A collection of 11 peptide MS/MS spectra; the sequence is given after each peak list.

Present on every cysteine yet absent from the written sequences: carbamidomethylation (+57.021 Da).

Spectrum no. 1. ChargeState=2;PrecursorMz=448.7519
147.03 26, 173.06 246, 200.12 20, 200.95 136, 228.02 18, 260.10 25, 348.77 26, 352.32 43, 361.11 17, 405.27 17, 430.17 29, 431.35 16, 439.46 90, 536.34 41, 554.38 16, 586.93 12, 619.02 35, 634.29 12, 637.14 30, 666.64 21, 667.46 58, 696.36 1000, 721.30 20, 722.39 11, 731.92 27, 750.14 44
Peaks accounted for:
* 147.03 = y1
* 260.10 = y2
* 536.34 = y4
* 696.36 = y5
* 348.77 = y5^2
* 200.95 = b2
* 361.11 = b3
* 637.14 = b5
* 750.14 = b6
* 619.02 = b5-H2O
* 173.06 = a2
* 439.46 = precursor-H2O^2
Candidates: {"SICYLIK": "99%"}
Formula: C41H69N9O11S | Mass error: +6.2 ppm | Matched intensity: 84% | Bond coverage: 4 of 6 | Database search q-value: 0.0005

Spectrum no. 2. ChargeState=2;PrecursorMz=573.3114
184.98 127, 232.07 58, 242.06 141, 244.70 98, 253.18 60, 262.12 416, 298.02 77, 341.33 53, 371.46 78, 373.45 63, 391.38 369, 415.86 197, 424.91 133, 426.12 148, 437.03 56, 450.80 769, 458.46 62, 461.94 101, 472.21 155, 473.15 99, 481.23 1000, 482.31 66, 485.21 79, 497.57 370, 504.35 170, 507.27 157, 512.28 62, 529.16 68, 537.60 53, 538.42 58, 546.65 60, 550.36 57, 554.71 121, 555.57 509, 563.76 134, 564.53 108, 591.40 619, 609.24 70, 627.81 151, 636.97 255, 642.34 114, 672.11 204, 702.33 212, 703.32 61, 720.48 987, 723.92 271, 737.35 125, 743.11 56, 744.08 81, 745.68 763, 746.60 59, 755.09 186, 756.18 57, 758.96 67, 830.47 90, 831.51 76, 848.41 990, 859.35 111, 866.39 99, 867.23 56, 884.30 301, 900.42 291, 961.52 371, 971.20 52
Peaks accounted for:
* 262.12 = y2
* 391.38 = y3
* 504.35 = y4
* 591.40 = y5
* 720.48 = y6
* 848.41 = y7
* 424.91 = y7^2
* 961.52 = y8
* 481.23 = y8^2
* 184.98 = b2
* 426.12 = b4
* 555.57 = b5
* 642.34 = b6
* 884.30 = b8
* 702.33 = y6-H2O
* 830.47 = y7-H2O
* 737.35 = b7-H2O
* 866.39 = b8-H2O
* 867.23 = b8-H2O 13C
Candidates: {"ALLQESLESR": "99%"}
Formula: C48H84N14O18 | Mass error: -0.5 ppm | Matched intensity: 52% | Bond coverage: 7 of 9 | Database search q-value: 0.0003

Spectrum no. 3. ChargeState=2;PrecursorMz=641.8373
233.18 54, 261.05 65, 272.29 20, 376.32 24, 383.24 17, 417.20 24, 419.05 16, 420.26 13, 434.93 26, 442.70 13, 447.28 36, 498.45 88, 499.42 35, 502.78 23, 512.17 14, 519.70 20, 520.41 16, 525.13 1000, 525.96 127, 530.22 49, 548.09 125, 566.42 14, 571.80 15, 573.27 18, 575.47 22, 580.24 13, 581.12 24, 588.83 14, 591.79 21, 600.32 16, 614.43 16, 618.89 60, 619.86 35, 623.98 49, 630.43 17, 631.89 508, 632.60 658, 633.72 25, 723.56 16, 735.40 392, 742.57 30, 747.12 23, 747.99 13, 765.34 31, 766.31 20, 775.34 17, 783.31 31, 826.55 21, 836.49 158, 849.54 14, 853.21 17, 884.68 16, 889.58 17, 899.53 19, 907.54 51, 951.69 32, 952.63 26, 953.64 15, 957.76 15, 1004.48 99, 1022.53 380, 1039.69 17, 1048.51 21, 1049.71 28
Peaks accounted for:
* 735.40 = y7
* 836.49 = y8
* 907.54 = y9
* 1022.53 = y10
* 261.05 = b2
* 376.32 = b3
* 447.28 = b4
* 548.09 = b5
* 1004.48 = y10-H2O
* 502.78 = y10-H2O^2
* 530.22 = b5-H2O
* 233.18 = a2
* 632.60 = precursor-H2O^2
Candidates: {"FIDATPFASSVK": "90%"}
Formula: C60H91N13O18 | Mass error: -0.4 ppm | Matched intensity: 44% | Bond coverage: 4 of 11 | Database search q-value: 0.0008

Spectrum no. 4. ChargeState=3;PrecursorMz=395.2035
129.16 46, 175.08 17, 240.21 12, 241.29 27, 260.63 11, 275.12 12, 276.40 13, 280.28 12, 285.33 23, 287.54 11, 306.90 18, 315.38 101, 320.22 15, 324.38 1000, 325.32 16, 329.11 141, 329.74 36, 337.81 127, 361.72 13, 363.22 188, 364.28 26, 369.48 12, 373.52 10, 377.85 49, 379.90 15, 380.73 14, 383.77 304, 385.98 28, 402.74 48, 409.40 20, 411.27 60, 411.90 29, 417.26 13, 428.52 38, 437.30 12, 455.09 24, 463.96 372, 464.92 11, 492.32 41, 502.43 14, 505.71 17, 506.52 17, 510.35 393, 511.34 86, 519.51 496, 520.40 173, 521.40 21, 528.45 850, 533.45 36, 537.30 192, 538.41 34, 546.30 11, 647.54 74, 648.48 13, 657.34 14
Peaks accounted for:
* 363.22 = y3
* 510.35 = y4
* 647.54 = y5
* 324.38 = y5^2
* 428.52 = y7^2
* 463.96 = y8^2
* 528.45 = y9^2
* 329.11 = b3
* 537.30 = b5
* 337.81 = b6^2
* 411.27 = b7^2
* 492.32 = y4-H2O
* 315.38 = y5-H2O^2
* 383.77 = y6-H2O^2
* 364.28 = y3 13C
* 511.34 = y4 13C
* 538.41 = b5 13C
* 648.48 = y5 13C
Candidates: {"KEAAHHFSTR": "99%"}
Formula: C51H78N18O15 | Mass error: -0.6 ppm | Matched intensity: 75% | Bond coverage: 6 of 9 | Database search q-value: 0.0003

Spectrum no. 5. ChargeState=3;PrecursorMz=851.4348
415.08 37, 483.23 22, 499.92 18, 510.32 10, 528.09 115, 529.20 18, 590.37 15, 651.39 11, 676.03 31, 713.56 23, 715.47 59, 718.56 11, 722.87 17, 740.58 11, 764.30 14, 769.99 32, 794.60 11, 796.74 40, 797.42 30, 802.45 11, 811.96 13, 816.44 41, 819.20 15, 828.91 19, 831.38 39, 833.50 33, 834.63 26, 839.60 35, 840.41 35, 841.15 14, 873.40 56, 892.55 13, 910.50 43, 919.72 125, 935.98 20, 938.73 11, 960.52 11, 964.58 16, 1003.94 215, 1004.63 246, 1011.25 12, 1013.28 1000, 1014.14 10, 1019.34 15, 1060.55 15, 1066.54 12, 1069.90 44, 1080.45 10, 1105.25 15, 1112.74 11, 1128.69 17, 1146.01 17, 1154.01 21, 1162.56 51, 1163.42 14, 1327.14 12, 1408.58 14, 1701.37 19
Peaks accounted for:
* 715.47 = y6
* 816.44 = y7
* 873.40 = y8
* 1013.28 = y19^2
* 1069.90 = y20^2
* 713.56 = y20^3
* 1162.56 = y22^2
* 415.08 = b4
* 528.09 = b5
* 796.74 = b15^2
* 840.41 = b16^2
* 919.72 = b18^2
* 1003.94 = y19-H2O^2
* 831.38 = b16-H2O^2
* 910.50 = b18-H2O^2
* 529.20 = b5 13C
Candidates: {"DLDALPGSQTRPVELSGTPDQISR": "99%"}
Formula: C107H178N32O40 | Mass error: -2.1 ppm | Matched intensity: 68% | Bond coverage: 7 of 23 | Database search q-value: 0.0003

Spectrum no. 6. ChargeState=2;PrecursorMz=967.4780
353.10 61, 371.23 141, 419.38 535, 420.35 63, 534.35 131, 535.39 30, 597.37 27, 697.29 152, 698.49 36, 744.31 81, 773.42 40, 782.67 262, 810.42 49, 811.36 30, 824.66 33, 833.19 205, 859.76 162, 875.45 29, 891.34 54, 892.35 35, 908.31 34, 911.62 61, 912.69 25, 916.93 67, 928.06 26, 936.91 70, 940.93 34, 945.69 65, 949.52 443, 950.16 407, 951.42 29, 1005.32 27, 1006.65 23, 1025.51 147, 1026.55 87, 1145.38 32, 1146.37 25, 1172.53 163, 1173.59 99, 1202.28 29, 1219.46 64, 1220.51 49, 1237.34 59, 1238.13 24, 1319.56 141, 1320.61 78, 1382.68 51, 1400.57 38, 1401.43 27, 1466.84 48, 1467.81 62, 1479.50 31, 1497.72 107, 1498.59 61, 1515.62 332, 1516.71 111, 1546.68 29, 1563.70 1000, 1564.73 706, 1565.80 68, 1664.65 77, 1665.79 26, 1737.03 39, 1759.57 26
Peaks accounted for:
* 419.38 = y3
* 534.35 = y4
* 697.29 = y5
* 810.42 = y6
* 911.62 = y7
* 1025.51 = y8
* 1172.53 = y9
* 1319.56 = y10
* 1466.84 = y11
* 1563.70 = y12
* 782.67 = y12^2
* 1664.65 = y13
* 833.19 = y13^2
* 916.93 = y15^2
* 371.23 = b4
* 1400.57 = b12
* 1515.62 = b13
* 1546.68 = y12-NH3
* 353.10 = b4-H2O
* 597.37 = b6-H2O
* 744.31 = b7-H2O
* 891.34 = b8-H2O
* 1005.32 = b9-H2O
* 1219.46 = b11-H2O
* 1382.68 = b12-H2O
* 1497.72 = b13-H2O
* 420.35 = y3 13C
* 535.39 = y4 13C
* 698.49 = y5 13C
* 811.36 = y6 13C
* 892.35 = b8-H2O 13C
* 912.69 = y7 13C
* 1026.55 = y8 13C
* 1173.59 = y9 13C
* 1320.61 = y10 13C
* 1401.43 = b12 13C
* 1516.71 = b13 13C
* 1564.73 = y12 13C
* 1665.79 = y13 13C
Candidates: {"TPATPFFFNTLYDPFR": "99%"}
Formula: C95H128N20O24 | Mass error: +0.2 ppm | Matched intensity: 74% | Bond coverage: 12 of 15 | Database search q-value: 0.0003

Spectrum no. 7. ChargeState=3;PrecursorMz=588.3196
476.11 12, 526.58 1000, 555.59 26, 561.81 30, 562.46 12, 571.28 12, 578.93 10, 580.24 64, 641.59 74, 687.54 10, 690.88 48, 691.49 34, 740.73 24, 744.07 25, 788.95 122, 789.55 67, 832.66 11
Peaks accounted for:
* 641.59 = y12^2
* 690.88 = y13^2
* 740.73 = y14^2
* 788.95 = y15^2
* 526.58 = y15^3
Candidates: {"VSPVVTDDLLVHAAGNR": "90%"}
Formula: C76H127N23O25 | Mass error: -0.2 ppm | Matched intensity: 80% | Bond coverage: 4 of 16 | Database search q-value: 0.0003

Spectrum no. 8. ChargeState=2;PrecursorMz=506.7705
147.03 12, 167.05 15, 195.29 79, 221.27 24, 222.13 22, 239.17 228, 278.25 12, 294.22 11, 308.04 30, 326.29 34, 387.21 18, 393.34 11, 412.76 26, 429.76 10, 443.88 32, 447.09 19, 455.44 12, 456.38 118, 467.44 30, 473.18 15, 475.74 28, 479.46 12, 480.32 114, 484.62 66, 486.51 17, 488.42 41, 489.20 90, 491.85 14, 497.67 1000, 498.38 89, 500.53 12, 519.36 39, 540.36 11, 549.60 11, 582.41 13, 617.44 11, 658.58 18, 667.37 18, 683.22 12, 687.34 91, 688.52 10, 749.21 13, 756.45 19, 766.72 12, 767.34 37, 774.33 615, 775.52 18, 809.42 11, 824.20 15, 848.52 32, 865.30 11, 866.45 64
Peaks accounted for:
* 687.34 = y5
* 774.33 = y6
* 456.38 = y7^2
* 239.17 = b2
* 326.29 = b3
* 767.34 = b6
* 866.45 = b7
* 221.27 = b2-H2O
* 308.04 = b3-H2O
* 848.52 = b7-H2O
* 497.67 = precursor-H2O^2
* 688.52 = y5 13C
* 775.52 = y6 13C
Candidates: {"THSFFFVK": "99%"}
Formula: C51H69N11O11 | Mass error: +8.5 ppm | Matched intensity: 69% | Bond coverage: 5 of 7 | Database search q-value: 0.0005

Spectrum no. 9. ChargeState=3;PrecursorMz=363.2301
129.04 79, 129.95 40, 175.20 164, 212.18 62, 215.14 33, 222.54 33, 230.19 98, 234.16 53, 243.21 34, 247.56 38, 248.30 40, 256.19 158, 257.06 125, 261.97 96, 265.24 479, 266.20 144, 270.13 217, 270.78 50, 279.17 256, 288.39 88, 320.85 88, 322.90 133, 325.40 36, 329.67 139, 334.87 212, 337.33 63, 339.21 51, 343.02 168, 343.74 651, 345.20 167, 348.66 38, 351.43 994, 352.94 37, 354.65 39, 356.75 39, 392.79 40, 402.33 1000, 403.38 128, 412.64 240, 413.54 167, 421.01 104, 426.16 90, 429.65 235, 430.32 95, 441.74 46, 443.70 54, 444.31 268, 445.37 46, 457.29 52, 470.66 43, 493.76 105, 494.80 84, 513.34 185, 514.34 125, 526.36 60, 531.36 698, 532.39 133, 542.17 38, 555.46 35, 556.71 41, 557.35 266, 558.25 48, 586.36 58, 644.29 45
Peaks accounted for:
* 175.20 = y1
* 288.39 = y2
* 402.33 = y3
* 531.36 = y4
* 322.90 = y5^2
* 493.76 = y8^2
* 230.19 = b2
* 444.31 = b4
* 557.35 = b5
* 279.17 = b5^2
* 343.74 = b6^2
* 457.29 = b8^2
* 513.34 = y4-H2O
* 212.18 = b2-H2O
* 334.87 = b6-H2O^2
* 403.38 = y3 13C
* 445.37 = b4 13C
* 532.39 = y4 13C
* 558.25 = b5 13C
Candidates: {"TKLTLENLR": "99%"}
Formula: C47H86N14O15 | Mass error: +26.4 ppm | Matched intensity: 47% | Bond coverage: 7 of 8 | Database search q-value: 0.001

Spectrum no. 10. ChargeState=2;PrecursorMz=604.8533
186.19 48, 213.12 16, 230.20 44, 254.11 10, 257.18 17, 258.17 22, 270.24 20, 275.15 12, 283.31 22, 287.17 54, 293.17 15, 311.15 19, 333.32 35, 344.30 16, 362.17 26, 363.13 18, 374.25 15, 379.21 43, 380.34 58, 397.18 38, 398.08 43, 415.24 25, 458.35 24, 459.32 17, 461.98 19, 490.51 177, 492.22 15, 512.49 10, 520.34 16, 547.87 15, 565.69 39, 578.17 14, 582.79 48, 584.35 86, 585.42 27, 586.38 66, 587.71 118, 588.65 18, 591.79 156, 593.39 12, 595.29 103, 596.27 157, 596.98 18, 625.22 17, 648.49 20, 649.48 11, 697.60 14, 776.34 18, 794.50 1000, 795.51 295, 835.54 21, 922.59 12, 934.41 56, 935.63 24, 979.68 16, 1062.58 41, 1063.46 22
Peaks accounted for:
* 584.35 = y5
* 794.50 = y7
* 490.51 = y9^2
* 230.20 = b2
* 287.17 = b3
* 415.24 = b4
* 835.54 = b8
* 934.41 = b9
* 1062.58 = b10
* 258.17 = y2-NH3
* 397.18 = b4-H2O
* 398.08 = b4-NH3
* 585.42 = y5 13C
* 795.51 = y7 13C
* 1063.46 = b10 13C
Candidates: {"NDGKPLPLVQK": "99%"}
Formula: C54H93N15O16 | Mass error: -0.4 ppm | Matched intensity: 58% | Bond coverage: 7 of 10 | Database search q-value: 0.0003

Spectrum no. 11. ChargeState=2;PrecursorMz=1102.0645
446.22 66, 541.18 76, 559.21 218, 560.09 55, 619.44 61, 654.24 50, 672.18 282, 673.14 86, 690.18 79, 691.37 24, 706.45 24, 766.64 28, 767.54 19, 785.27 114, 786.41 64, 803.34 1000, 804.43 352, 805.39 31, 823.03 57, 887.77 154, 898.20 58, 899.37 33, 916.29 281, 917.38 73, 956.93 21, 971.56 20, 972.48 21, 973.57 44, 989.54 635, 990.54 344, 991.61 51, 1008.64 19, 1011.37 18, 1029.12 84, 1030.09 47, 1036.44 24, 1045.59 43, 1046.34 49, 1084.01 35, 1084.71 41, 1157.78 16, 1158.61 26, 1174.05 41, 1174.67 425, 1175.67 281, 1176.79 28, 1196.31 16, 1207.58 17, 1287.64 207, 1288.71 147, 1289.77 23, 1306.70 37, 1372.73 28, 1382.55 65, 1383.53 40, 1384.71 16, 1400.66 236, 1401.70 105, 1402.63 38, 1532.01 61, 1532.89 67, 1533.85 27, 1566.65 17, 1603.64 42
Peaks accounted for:
* 619.44 = y5
* 706.45 = y6
* 989.54 = y8
* 1174.67 = y10
* 1287.64 = y11
* 766.64 = y13^2
* 823.03 = y14^2
* 887.77 = y15^2
* 973.57 = y17^2
* 1045.59 = y19^2
* 559.21 = b6
* 672.18 = b7
* 916.29 = b9
* 972.48 = y8-NH3
* 541.18 = b6-H2O
* 654.24 = b7-H2O
* 785.27 = b8-H2O
* 1011.37 = b10-H2O
* 1566.65 = b15-H2O
* 1372.73 = a13
* 803.34 = y7 or b8
* 1400.66 = b13 or y12
* 560.09 = b6 13C
* 673.14 = b7 13C
* 917.38 = b9 13C
* 990.54 = y8 13C
* 1175.67 = y10 13C
* 1288.71 = y11 13C
Candidates: {"(ac)-AGSGDELMLLGKWPSPFVTR": "99%"}
Formula: C100H155N25O29S | Mass error: +0.1 ppm | Matched intensity: 74% | Bond coverage: 10 of 19 | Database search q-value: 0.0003

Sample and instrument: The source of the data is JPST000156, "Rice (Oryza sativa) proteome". Organism: Oryza sativa. Shotgun proteogenomics of undifferentiated cultured rice cells to build a proteome database that maps peptides to the rice genome and finds novel gene features. Tryptic digests were analysed unfractionated or after strong cation exchange or isoelectric focusing fractionation. Tryptic digests of cultured rice cell proteins, optionally fractionated by SCX or IEF; nanoLC-MS/MS on an LTQ Orbitrap hybrid ion trap-orbitrap. The digest was prepared with trypsin. Source instrument: LTQ Orbitrap. Low-resolution MS/MS; allow 0.5 m/z on fragment masses.